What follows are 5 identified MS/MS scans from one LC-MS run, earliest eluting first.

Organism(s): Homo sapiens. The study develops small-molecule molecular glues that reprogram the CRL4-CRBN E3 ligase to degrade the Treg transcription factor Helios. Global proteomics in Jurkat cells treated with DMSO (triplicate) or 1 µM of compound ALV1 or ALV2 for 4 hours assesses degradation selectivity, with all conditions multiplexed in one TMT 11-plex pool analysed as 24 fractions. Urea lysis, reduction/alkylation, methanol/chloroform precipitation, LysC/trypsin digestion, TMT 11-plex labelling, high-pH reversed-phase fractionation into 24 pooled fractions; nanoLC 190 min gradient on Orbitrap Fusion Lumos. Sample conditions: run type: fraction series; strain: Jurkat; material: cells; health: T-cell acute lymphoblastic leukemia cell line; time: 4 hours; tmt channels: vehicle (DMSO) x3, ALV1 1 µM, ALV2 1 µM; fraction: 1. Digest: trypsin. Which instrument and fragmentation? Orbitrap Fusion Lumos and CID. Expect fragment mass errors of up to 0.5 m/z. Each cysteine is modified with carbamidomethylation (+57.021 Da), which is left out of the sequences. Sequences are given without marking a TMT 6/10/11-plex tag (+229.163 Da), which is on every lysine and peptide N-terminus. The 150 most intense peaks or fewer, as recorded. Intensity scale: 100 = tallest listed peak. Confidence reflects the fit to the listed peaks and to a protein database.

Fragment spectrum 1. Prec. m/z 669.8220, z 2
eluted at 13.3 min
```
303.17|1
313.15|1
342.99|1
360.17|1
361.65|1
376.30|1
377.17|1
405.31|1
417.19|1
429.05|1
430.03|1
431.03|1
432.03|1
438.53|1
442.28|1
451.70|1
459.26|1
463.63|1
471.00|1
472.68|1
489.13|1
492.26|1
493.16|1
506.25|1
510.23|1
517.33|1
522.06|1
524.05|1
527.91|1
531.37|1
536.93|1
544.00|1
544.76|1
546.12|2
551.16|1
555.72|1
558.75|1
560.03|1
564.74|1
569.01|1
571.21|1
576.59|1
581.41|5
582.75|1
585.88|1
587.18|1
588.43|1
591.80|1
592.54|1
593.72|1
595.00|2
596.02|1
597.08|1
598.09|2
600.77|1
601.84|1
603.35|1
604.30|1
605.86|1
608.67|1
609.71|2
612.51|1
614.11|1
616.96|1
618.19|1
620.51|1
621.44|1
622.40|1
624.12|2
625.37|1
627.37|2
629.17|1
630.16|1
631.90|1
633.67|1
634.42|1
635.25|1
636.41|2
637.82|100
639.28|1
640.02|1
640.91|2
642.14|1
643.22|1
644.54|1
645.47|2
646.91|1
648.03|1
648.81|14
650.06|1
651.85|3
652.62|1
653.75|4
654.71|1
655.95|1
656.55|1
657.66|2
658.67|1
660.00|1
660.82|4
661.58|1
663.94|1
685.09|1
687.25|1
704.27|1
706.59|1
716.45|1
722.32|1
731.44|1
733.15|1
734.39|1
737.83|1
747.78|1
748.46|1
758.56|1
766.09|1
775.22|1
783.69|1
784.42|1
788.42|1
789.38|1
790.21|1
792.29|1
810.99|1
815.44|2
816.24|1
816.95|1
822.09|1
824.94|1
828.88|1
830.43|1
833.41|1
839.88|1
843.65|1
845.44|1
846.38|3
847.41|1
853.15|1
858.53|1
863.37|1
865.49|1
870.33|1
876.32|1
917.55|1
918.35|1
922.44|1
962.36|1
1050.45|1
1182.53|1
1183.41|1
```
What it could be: {"M[Oxidation]EEMGVQGGR": "90%"}
Modified residues: oxidation on M1 | Calculated monoisotopic mass: 1337.6271 Da | Backbone bonds with an ion: 0 of 9 | Protein match: Protein CASC3 (CASC3, O15234)
Peaks accounted for: p-H2O(2+) at 660.82

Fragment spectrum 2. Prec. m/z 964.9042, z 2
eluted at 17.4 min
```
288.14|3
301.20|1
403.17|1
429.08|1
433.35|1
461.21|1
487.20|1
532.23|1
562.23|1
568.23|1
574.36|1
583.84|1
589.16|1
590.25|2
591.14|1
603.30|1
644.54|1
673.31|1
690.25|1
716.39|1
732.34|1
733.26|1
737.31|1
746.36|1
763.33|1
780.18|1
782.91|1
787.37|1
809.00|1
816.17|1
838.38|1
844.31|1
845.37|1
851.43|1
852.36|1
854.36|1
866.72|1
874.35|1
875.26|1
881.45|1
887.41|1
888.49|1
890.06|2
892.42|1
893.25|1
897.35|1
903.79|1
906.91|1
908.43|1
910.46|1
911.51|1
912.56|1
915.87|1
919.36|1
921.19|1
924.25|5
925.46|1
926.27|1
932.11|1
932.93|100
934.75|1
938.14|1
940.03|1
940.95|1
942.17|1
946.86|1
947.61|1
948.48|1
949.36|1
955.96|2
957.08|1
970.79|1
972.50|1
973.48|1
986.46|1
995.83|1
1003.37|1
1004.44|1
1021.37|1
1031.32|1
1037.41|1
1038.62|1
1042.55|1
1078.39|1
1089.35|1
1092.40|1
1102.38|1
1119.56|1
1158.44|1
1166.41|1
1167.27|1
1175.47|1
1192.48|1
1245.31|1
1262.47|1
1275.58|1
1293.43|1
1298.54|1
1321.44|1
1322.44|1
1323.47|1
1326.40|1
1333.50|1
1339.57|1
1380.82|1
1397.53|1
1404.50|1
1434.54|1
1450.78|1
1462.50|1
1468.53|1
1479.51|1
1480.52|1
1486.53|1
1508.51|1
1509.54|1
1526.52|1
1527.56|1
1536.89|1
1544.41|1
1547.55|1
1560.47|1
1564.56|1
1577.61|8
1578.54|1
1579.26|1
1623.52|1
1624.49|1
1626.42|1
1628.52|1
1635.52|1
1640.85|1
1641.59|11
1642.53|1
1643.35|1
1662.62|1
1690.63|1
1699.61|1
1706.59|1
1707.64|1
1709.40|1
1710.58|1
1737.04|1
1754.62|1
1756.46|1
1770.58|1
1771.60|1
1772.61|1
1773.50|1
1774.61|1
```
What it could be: {"ACEM[Oxidation]NGEECAEDLR": "90%"}
Modified residues: oxidation on M4 | Calculated monoisotopic mass: 1927.7913 Da | Backbone bonds with an ion: 1 of 13 | Protein match: DNA-binding protein Ikaros (IKZF1, Q13422)
Peaks accounted for: y(2) at 288.14, b(12) at 1641.59, b(12) M+1 at 1642.53

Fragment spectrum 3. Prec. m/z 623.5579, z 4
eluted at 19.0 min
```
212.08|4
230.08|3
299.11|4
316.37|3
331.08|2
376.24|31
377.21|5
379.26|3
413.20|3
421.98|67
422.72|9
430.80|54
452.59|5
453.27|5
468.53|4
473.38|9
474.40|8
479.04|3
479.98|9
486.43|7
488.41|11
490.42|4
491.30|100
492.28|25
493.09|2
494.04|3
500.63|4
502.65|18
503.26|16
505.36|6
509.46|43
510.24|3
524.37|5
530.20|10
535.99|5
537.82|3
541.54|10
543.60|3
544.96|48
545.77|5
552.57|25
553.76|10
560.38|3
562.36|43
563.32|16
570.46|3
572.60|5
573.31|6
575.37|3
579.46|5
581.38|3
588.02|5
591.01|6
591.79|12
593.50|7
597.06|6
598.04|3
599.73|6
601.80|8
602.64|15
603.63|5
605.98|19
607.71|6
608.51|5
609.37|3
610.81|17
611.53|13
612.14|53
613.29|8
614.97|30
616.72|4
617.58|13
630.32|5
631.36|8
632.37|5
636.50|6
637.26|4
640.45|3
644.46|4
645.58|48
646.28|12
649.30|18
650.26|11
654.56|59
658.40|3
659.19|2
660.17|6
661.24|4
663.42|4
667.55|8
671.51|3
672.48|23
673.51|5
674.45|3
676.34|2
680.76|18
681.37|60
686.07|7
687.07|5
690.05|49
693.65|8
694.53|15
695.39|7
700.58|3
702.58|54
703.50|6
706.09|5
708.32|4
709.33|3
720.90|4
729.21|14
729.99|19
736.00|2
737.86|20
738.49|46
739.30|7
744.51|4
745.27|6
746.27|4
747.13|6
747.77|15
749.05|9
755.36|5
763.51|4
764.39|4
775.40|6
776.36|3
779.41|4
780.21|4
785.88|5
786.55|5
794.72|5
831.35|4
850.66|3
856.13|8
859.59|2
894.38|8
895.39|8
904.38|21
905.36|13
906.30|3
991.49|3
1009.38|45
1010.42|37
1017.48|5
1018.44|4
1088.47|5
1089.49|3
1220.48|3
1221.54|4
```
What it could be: {"GGNDSDELANGEVGGDRNEK": "99%"}
Modified residues: only the fixed ones | Calculated monoisotopic mass: 2490.1988 Da | Backbone bonds with an ion: 9 of 19 | Protein match: Transport and Golgi organization protein 1 homolog (MIA3, Q5JRA6)
Peaks accounted for: y(1) at 376.24, y(1) M+1 at 377.21, y(10)(3+) at 430.80, y(2) at 505.36, b(8)(2+) at 509.46, y(13)(3+) at 530.20, b(9)(2+) at 544.96, y(8)(2+) at 552.57, b(4) at 573.31, y(15)(3+) at 611.53, y(10)(2+) at 645.58, y(11)(2+) at 702.58, y(12)(2+) at 737.86, b(7) at 904.38, b(7) M+1 at 905.36, b(9) at 1088.47, b(9) M+1 at 1089.49

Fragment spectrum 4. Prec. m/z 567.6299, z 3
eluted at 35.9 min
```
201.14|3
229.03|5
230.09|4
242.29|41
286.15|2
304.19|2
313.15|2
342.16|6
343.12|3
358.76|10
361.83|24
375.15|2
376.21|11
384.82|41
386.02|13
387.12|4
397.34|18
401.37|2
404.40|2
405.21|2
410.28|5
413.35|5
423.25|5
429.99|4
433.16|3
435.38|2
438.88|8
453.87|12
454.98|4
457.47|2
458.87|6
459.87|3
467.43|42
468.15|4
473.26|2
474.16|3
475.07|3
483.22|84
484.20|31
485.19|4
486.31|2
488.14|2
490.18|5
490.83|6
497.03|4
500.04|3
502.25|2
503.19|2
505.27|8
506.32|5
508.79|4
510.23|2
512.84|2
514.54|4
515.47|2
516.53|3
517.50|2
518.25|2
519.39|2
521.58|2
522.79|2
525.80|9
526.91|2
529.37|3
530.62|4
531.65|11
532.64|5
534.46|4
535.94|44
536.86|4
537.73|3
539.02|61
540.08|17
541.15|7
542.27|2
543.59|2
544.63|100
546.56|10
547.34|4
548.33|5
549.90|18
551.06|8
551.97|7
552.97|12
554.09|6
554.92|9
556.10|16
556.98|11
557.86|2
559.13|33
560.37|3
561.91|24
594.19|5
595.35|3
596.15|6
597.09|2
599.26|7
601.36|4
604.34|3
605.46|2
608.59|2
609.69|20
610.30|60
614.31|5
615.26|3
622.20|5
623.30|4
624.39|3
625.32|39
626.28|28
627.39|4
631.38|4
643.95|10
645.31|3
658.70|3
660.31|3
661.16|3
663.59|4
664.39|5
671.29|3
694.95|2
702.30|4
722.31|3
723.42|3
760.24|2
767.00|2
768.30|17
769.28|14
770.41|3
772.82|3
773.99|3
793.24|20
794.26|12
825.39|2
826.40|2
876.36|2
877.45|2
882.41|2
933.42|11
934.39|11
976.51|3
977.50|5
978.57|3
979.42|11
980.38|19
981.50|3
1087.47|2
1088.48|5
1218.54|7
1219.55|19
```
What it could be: {"SGPPGPPGGPGMPPGGR": "99%"}
Modified residues: only the fixed ones | Calculated monoisotopic mass: 1699.8667 Da | Backbone bonds with an ion: 8 of 16 | Protein match: Far upstream element-binding protein 2 (KHSRP, Q92945)
Peaks accounted for: y(5)(2+) at 242.29, b(6)(2+) at 361.83, y(8)(2+) at 384.82, b(8)(2+) at 438.88, b(9)(2+) at 467.43, y(5) at 483.22, y(5) M+1 at 484.20, y(12)(2+) at 539.02, b(11)(2+) at 544.63, p-H2O(3+) at 561.91, b(12)(2+) at 610.30, y(6) at 614.31, b(5) at 625.32, y(7) at 671.29, b(6) at 722.31, y(8) at 768.30, y(9) at 825.39, b(8) at 876.36, y(10) at 882.41, b(9) at 933.42, y(11) at 979.42, b(11) at 1087.47, b(12) at 1218.54

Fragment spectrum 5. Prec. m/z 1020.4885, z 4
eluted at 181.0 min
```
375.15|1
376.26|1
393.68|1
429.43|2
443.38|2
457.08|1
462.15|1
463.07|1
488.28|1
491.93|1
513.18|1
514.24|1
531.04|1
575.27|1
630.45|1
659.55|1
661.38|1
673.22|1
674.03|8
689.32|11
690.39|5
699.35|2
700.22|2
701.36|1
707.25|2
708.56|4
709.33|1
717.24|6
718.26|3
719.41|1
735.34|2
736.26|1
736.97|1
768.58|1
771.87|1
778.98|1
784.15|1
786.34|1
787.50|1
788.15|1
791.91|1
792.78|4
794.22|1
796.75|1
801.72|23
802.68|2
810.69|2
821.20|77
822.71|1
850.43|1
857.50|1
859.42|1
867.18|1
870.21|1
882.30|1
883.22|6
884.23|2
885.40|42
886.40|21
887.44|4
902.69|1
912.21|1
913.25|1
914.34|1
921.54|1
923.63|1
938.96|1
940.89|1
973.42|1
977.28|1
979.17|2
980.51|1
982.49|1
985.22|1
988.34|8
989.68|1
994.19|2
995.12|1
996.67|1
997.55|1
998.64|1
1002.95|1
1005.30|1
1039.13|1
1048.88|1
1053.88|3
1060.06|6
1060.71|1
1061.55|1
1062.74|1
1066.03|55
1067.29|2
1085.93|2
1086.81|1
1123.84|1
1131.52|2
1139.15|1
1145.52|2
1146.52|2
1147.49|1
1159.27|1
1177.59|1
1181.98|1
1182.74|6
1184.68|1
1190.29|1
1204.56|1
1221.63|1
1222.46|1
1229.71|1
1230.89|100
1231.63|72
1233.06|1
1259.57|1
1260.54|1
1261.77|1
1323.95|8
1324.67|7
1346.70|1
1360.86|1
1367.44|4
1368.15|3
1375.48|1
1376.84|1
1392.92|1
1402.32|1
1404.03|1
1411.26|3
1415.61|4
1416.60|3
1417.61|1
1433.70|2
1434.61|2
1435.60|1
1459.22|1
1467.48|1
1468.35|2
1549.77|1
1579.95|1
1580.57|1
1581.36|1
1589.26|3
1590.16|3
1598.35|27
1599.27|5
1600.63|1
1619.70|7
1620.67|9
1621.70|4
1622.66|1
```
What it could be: {"EESNPVPYNSSWPPFQDLPLSSSMTPASSSSRPDR": "90%"}
Modified residues: only the fixed ones | Calculated monoisotopic mass: 4077.9217 Da | Backbone bonds with an ion: 8 of 34 | Protein match: Interferon regulatory factor 2 (IRF2, P14316)
Peaks accounted for: b(4) at 689.32, b(4) M+1 at 690.39, y(6)-NH3 at 700.22, y(6)-NH3 M+1 at 701.36, y(6) at 717.24, y(6) M+1 at 718.26, y(23)(3+) at 821.20, b(6) at 885.40, b(6) M+1 at 886.40, y(20)(2+) at 1060.06, b(8) at 1145.52, b(8) M+1 at 1146.52, y(23)(2+) at 1230.89, y(25)(2+) at 1367.44, b(11)-H2O at 1415.61, b(11) at 1433.70, b(11) M+1 at 1434.61, b(12) at 1619.70, b(12) M+1 at 1620.67